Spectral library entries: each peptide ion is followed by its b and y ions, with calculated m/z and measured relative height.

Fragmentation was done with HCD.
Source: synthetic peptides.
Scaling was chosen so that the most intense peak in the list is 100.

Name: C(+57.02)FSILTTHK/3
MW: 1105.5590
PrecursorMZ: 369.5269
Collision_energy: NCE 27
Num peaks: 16
147.113 13 y1
193.113 2 y3++
243.637 11 y4++
284.172 40 y2
300.179 9 y5++
308.106 41 b2
356.721 2 y6++
385.219 29 y3
395.138 56 b3
400.237 5 y7++
473.771 2 y8++
486.267 100 y4
508.222 8 b4
599.351 39 y5
712.435 4 y6
799.467 5 y7

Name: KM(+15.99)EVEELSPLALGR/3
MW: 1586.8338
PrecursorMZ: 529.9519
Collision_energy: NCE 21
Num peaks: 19
232.140 3 y2
313.703 100 y6++
345.224 5 y3
357.219 24 y7++
381.671 5 b6++
416.262 11 y4
438.213 13 b7++
481.729 27 b8++
504.249 1 b4
529.346 7 y5
530.255 2 b9++
586.797 1 b10++
622.316 2 b11++
626.398 41 y6
633.291 2 b5
713.430 9 y7
762.334 13 b6
875.418 10 b7
962.450 13 b8

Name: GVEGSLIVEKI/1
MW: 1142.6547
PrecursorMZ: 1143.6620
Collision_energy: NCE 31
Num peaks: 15
157.097 7 b2
260.197 43 y2
286.140 12 b3
343.161 15 b4
389.239 25 y3
430.193 36 b5
488.308 63 y4
543.277 100 b6
601.392 41 y5
656.361 76 b7
714.476 10 y6
755.430 50 b8
858.529 25 y8
884.472 26 b9
1012.567 12 b10